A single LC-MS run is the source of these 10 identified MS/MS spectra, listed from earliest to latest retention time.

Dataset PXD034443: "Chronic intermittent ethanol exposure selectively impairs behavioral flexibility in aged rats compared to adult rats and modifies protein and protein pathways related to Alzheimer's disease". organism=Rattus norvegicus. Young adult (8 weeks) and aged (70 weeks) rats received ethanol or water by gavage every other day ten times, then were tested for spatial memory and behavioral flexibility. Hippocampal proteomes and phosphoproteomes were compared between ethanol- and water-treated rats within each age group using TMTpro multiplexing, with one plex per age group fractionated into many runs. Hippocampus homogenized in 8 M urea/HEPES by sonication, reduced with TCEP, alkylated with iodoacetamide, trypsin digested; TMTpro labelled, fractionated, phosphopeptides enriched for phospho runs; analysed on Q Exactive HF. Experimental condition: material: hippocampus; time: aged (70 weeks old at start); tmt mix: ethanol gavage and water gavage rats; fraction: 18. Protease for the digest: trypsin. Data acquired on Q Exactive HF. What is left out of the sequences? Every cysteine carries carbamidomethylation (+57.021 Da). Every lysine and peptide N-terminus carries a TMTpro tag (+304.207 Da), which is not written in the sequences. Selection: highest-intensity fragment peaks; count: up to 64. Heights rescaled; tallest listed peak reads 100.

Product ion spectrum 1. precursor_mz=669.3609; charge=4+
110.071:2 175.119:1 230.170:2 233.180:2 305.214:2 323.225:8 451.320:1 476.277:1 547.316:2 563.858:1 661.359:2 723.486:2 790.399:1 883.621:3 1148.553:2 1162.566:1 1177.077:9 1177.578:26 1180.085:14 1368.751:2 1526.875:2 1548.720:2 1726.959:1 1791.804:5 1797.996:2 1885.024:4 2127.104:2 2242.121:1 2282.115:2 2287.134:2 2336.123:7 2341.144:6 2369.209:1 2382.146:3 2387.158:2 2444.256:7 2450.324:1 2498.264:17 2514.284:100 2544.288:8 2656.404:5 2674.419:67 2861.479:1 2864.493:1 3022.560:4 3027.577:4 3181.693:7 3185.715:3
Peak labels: y1 +K (451.320), y2 +K (883.621), y4++ +QD (563.858), y7 +ERD (1526.875), y9 +AE (1726.959), y10 +A (1797.996), y11 +S (1885.024), b2 +GN (476.277), b3 +A (547.316), b4 +N (661.359), b5 +E (790.399), b9 (1148.553), b12 +ERD (1548.720), b14 +QD (1791.804), p (2674.419), cleaved tag (305.214)
Possible sequences:
1. GNANESAAEERDQDKK [90%]
Chemical formula: C92[13C]21H187N27[15N]6O40

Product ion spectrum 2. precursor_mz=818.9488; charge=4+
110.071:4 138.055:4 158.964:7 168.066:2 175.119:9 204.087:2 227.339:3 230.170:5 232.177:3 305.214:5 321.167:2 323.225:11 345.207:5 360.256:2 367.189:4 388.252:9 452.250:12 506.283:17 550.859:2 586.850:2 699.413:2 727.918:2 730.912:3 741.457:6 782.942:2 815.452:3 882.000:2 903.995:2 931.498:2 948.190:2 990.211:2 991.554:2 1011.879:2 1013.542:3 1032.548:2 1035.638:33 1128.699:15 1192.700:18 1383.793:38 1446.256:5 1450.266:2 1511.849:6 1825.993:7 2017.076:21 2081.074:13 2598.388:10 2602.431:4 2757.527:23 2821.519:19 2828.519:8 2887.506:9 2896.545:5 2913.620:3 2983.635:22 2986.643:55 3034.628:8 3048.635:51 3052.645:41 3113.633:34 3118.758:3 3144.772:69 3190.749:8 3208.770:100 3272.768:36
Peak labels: y1 +R (175.119), y4 +PPH (506.283), y6 +PK (1035.638), y7++ +H (586.850), y10 +PGG (1383.793), y11++ +A (727.918), y12 +G (1511.849), y19 (2081.074), y24 (2821.519), b1 +M[Oxidation] (452.250), b6 (1192.700), b10++ (730.912), y19-CH4SO (2017.076), y24-CH4SO (2757.527), b6-CH4SO (1128.699), b15-CH4SO (1825.993), p (3272.768), internal PGGPK (741.457), H immonium (110.071), cleaved tag (305.214)
Possible sequences:
1. M[Oxidation]PGGPKPGGGPGM[Oxidation]GAPGGHPKPPHR [90%]
Chemical formula: C125[13C]21H233N37[15N]6O37S2

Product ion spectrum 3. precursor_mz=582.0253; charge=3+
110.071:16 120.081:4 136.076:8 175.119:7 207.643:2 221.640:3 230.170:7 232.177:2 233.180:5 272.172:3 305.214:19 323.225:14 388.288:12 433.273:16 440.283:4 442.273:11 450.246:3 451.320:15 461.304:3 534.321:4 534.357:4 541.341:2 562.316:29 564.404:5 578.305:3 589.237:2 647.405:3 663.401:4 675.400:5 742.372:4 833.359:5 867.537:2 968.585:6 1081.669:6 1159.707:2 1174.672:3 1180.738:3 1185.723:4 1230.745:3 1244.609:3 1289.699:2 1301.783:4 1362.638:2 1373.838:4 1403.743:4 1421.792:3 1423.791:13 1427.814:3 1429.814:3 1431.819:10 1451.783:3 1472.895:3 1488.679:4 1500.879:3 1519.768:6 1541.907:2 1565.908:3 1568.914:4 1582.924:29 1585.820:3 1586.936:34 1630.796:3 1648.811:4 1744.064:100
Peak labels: y1 +R (175.119), y2 +P (272.172), y4 +YK (867.537), y5 +T (968.585), y6 +L (1081.669), y6++ (541.341), y7 +V (1180.738), b4 (663.401), b8 (1472.895), p (1744.064), Y immonium (136.076), cleaved tag (305.214)
Possible sequences:
1. GTTVLTYKPR [90%]
Chemical formula: C67[13C]14H136N16[15N]4O21

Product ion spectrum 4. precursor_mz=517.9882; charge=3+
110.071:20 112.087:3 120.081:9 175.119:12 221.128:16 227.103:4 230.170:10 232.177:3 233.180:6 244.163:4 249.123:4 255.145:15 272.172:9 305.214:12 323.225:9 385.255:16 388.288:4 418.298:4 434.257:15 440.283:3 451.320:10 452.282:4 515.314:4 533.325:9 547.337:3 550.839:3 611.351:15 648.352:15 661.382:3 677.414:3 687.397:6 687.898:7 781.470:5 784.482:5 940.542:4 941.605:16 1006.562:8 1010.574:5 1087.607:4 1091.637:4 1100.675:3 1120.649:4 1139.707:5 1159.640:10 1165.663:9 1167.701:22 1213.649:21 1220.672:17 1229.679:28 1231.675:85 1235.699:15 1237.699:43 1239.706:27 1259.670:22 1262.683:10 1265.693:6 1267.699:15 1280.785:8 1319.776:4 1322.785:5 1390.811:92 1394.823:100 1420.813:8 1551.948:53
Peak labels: y1 +R (175.119), y2 +P (272.172), y3 +L (385.255), y5 +PE (611.351), y7 +GK (1100.675), y7++ (550.839), b1 +F (452.282), b3 +GK (941.605), b5 +PE (1167.701), b6 +L (1280.785), y2-NH3 (255.145), a5 (1139.707), p (1551.948), R-NH3 immonium (112.087), F immonium (120.081), cleaved tag (305.214)
Possible sequences:
1. FGKPELPR [90%]
Chemical formula: C60[13C]14H120N14[15N]4O17

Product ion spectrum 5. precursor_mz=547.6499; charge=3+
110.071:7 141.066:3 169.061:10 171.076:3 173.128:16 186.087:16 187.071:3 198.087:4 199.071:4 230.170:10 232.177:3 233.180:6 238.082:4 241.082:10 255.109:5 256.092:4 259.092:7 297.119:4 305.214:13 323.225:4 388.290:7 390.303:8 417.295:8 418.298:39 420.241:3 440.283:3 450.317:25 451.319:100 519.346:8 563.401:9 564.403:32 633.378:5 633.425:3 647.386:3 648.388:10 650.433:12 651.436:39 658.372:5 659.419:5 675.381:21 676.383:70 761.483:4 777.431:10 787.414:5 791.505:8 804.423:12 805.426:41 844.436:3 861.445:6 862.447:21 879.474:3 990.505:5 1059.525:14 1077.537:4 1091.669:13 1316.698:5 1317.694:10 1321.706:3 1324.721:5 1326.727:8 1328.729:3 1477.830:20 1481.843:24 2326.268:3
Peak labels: y1 +K (451.319), y2 +L (564.403), y3 +S (651.436), b1 +L (418.298), b3 +EE (676.383), b4 +E (805.426), b5 +G (862.447), b6 +Q (990.505), b7 +S (1077.537), y3-H2O (633.425), y4-H2O (761.483), b3-H2O (658.372), b4-H2O (787.414), b5-H2O (844.436), b7-H2O (1059.525), a1 (390.303), a2 (519.346), a3 (648.388), a4 (777.431), internal EG-H2O (169.061), internal GQ (186.087), internal EG (187.071), internal EE-H2O (241.082), internal EE (259.092), cleaved tag (305.214)
Possible sequences:
1. LEEEGQSLK [99%]
Chemical formula: C59[13C]14H123N13[15N]4O24

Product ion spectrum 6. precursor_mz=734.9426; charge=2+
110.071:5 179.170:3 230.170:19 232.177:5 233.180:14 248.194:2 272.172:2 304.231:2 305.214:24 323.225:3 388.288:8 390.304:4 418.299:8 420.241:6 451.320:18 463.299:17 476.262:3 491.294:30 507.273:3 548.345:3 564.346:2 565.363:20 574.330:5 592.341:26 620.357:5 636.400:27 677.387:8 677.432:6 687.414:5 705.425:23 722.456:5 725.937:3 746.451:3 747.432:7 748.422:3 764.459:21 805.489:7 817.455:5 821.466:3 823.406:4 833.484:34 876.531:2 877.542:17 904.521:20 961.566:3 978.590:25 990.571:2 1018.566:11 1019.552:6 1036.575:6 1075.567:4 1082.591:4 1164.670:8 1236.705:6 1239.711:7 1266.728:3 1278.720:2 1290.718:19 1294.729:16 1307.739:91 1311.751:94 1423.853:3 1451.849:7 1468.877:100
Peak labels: y1 +K (451.320), y2 +N (565.363), y3 +A (636.400), y4 +Q (764.459), y5 +L (877.542), y6 +T (978.590), b1 +W (491.294), b2 +T (592.341), b3 +L (705.425), b4 +Q (833.484), b5 +A (904.521), b6 +N (1018.566), y4-H2O (746.451), y4-NH3 (747.432), y6-NH3 (961.566), b2-H2O (574.330), b3-H2O (687.414), a1 (463.299), a2 (564.346), a3 (677.432), a4 (805.489), a5 (876.531), a6 (990.571), p-H2O++ (725.937), p (1468.877), cleaved tag (305.214)
Possible sequences:
1. WTLQANK [99%]
Chemical formula: C55[13C]14H111N13[15N]4O17

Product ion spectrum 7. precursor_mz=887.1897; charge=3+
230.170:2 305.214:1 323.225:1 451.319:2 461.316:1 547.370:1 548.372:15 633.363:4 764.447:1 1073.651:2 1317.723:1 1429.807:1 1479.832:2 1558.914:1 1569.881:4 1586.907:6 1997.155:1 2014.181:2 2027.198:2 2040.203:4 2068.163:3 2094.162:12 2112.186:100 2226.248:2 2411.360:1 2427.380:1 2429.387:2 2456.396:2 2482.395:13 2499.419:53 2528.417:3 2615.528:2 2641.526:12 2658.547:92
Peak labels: y1 +K (451.319), y2 +P (548.372), y4 +TD (764.447), y7 +PLV (1073.651), y16 (2027.198), b1 +R (461.316), b3 +GD (633.363), b10 (1317.723), b12 +IR (1586.907), b16 (1997.155), b17 +D (2112.186), b12-NH3 (1569.881), b17-H2O (2094.162), a12 (1558.914), cleaved tag (305.214)
Possible sequences:
1. RGDVLAAWSGIRPLVTDPK [90%]
Chemical formula: C108[13C]14H201N29[15N]4O32

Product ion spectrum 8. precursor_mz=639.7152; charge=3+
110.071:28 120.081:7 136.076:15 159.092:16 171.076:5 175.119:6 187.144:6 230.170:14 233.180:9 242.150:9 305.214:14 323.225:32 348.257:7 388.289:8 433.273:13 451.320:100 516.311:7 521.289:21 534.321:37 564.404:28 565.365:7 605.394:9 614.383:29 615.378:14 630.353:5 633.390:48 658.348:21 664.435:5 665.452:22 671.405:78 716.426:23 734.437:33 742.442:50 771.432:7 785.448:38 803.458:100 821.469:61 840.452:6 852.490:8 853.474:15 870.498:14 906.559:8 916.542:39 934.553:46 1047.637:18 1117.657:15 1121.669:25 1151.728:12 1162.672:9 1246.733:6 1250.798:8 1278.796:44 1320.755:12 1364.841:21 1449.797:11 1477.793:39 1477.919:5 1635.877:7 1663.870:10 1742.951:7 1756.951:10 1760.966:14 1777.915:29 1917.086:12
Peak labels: y1 +K (451.320), y2 +Y (614.383), y3 +G (671.405), y4 +A (742.442), y5 +Q (870.498), b1 +Q (433.273), b2 +T (534.321), b3 +V (633.390), b4 +T (734.437), b5 +S (821.469), b6 +L (934.553), b7 +L (1047.637), b9 +QA (1246.733), y5-NH3 (853.474), b2-H2O (516.311), b3-H2O (615.378), b4-H2O (716.426), b5-H2O (803.458), b6-H2O (916.542), b11-NH3 (1449.797), a3 (605.394), a6 (906.559), internal LQ (242.150), Y immonium (136.076), cleaved tag (305.214)
Possible sequences:
1. QTVTSLLQAGYK [99%]
Chemical formula: C74[13C]14H147N17[15N]4O25

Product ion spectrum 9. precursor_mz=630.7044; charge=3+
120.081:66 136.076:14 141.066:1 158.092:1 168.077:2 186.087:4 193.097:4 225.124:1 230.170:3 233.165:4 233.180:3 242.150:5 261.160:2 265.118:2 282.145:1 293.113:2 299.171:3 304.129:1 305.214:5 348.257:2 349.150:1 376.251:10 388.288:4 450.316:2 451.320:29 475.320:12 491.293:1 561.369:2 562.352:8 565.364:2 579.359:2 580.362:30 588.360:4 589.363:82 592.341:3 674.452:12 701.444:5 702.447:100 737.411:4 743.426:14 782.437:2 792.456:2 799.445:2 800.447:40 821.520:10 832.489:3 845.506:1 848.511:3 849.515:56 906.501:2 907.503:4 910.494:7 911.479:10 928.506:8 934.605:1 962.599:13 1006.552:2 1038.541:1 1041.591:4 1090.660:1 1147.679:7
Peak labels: y1 +K (451.320), y2 +E (580.362), y3 +Y (743.426), y4 +G (800.447), y5 +Q (928.506), y6 +L (1041.591), b1 +A (376.251), b2 +V (475.320), b3 +N (589.363), b4 +L (702.447), b5 +F (849.515), b6 +L (962.599), b7 +Q (1090.660), b8 +G (1147.679), y2-H2O (562.352), y4-H2O (782.437), y5-H2O (910.494), y5-NH3 (911.479), b5-NH3 (832.489), a1 (348.257), a3 (561.369), a4 (674.452), a5 (821.520), a6 (934.605), internal QG-CO (158.092), internal QG (186.087), internal LF-CO (233.165), internal LQ (242.150), internal LF (261.160), internal YE-CO (265.118), internal YE (293.113), internal LQG (299.171), internal QGY (349.150), F immonium (120.081), Y immonium (136.076), cleaved tag (305.214)
Possible sequences:
1. AVNLFLQGYEK [99%]
Chemical formula: C76[13C]14H142N16[15N]4O23

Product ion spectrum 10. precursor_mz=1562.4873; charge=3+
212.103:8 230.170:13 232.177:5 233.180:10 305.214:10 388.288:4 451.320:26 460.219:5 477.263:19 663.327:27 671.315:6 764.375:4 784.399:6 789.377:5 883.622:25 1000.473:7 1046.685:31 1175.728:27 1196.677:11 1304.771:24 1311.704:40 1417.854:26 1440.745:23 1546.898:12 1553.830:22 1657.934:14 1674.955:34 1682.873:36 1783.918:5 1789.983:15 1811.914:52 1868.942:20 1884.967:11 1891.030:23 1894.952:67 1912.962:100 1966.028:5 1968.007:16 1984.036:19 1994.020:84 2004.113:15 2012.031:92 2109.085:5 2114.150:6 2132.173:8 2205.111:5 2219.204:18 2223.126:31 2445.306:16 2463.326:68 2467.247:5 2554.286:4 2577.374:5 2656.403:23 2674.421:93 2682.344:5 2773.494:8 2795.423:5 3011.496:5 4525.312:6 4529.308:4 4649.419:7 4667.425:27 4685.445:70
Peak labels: y1 +K (451.320), y2 +K (883.622), y3 +Y (1046.685), y4 +E (1175.728), y5 +E (1304.771), y6 +L (1417.854), y7 +E (1546.898), y8 +Q (1674.955), y9 +D (1789.983), y10 +T (1891.030), y11 +L (2004.113), y12 +Q (2132.173), y13 +S (2219.204), y15 +PF (2463.326), y16 +N (2577.374), y17 +P (2674.421), y18 +V (2773.494), b2 +GD (477.263), b4 +AD (663.327), b5 +T (764.375), b6 +K (1196.677), b7 +D (1311.704), b8 +E (1440.745), b9 +L (1553.830), b10 +E (1682.873), b11 +E (1811.914), b12 +T (1912.962), b13 +V (2012.031), b14 +P (2109.085), b15 +N (2223.126), b17 +PF (2467.247), b18 +S (2554.286), b19 +Q (2682.344), b20 +L (2795.423), b22 +TD (3011.496), y8-NH3 (1657.934), y12-H2O (2114.150), y15-H2O (2445.306), y17-H2O (2656.403), b12-H2O (1894.952), b13-H2O (1994.020), b15-H2O (2205.111), a11 (1783.918), a12 (1884.967), a13 (1984.036), p (4685.445), internal PN (212.103), internal PFSQ (460.219), internal PNPFSQ (671.315), cleaved tag (305.214)
Possible sequences:
1. GDADTKDELEETVPNPFSQLTDQELEEYKK [99%]
Chemical formula: C181[13C]28H330N40[15N]8O71